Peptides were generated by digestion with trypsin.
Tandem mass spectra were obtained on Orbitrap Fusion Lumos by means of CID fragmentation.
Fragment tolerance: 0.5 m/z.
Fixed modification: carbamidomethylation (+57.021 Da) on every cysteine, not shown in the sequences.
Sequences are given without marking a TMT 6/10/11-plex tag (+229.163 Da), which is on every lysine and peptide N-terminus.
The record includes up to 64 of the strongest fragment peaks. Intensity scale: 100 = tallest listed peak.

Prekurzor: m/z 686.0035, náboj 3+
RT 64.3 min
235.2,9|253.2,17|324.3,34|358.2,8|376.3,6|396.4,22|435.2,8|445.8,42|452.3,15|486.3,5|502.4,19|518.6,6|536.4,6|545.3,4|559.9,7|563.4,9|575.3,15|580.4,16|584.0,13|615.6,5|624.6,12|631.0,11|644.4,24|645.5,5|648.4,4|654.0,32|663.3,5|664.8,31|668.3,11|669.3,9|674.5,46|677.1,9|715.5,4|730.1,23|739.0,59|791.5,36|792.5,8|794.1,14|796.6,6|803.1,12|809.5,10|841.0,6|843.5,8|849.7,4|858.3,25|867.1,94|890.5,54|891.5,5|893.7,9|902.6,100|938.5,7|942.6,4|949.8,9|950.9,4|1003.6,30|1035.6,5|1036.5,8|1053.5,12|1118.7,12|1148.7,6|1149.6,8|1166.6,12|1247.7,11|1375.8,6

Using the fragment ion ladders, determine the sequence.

The precursor, m/z 686.0035 with charge state 3+, has neutral mass 2054.989 Da.

Start at 19.018 (water plus a proton) and follow the y series from the C-terminus:
y2 253.2: +234.2 = maybe A + Y, or F + S, or H + P, or M(+15.99) + S; order not shown
y3 324.3: +71.1 = A
y4 452.3: +128.0 = Q
y5 580.4: +128.1 = Q
y7 809.5: +229.1 = maybe D + N, or Q + T; order not shown
y8 938.5: +129.0 = E
y9 1053.5: +115.0 = D
y10 1166.6: +113.1 = L/I
Whole peptide (MH+) minus the last y ion: 889.4 = a gap that this step does not resolve

b series, read from the N-terminus, starting from a proton (1.007):
b 644.4: +643.4 = maybe G + K(+229.16), after taking off the terminal +229.16; order not shown
b 791.5: +147.1 = F
b 890.5: +99.0 = V
b 1003.6: +113.1 = L/I
b 1118.7: +115.1 = D
b 1247.7: +129.0 = E
b 1375.8: +128.1 = Q

The complement of y 580.4 lies 100.8 from b 1375.8: T

That gives {643.4}FVLDEQTQQA{234.2}; these steps do not settle the rest. Leu and Ile weigh the same, so both are written L.

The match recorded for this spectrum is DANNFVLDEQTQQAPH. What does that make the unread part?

643.4 Da is (tmt)-DANN, whose residues add up to 643.313.
234.2 Da is PH, whose residues add up to 234.112.
Total: 2054.986 Da calculated, 2054.989 Da from the precursor.

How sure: 99%
Peaks accounted for: 235.2 y(2)-H2O, 253.2 y(2), 324.3 y(3), 396.4 b(5)++ or y(7)-H2O++, 435.2 y(4)-NH3, 445.8 b(6)++, 452.3 y(4), 502.4 a(3), 559.9 b(8)++, 563.4 y(5)-NH3, 580.4 y(5), 584.0 y(10)++, 615.6 b(9)-H2O++, 624.6 b(9)++ or y(11)-H2O++, 644.4 b(4), 645.5 b(4) 13C, 663.3 y(6)-H2O, 730.1 b(11)-H2O++, 739.0 b(11)++, 791.5 b(5), 794.1 b(12)-H2O++, 803.1 b(12)++, 809.5 y(7), 858.3 b(13)-H2O++, 867.1 b(13)++, 890.5 b(6), 891.5 b(6) 13C, 893.7 b(14)-H2O++, 902.6 b(14)++, 938.5 y(8), 1003.6 b(7), 1035.6 y(9)-H2O, 1036.5 y(9)-NH3, 1053.5 y(9), 1118.7 b(8), 1148.7 y(10)-H2O, 1149.6 y(10)-NH3, 1166.6 y(10), 1247.7 b(9), 1375.8 b(10)